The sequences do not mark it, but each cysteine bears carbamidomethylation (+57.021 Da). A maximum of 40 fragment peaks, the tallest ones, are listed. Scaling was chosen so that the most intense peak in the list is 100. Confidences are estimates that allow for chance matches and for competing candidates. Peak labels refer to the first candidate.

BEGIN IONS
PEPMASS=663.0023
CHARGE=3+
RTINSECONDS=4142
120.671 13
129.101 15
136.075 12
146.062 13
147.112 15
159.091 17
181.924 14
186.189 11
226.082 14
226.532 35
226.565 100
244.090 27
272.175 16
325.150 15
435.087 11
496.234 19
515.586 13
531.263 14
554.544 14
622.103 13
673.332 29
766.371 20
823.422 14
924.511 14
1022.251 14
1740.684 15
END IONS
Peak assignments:
  129.101 y1-H2O
  136.075 immonium Y
  147.112 y1
  159.091 immonium W
  226.082 b2-H2O
  244.090 b2
  325.150 b3-H2O
  496.234 y4
  531.263 y9^2
  673.332 y12^2
  766.371 y13^2
First choice: ENVLWIGNHESLVYGEK
Confidence: high, 90%
Calculated monoisotopic mass: 1985.9847 Da | Error: +0.2 ppm | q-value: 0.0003

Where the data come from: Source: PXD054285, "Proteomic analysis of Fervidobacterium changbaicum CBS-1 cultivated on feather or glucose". The sample was sourced from Fervidobacterium changbaicum. Sample details: strain: CBS-1; genome: CP026721. The protease used was trypsin. The mass spectrometer was Orbitrap Exploris 480.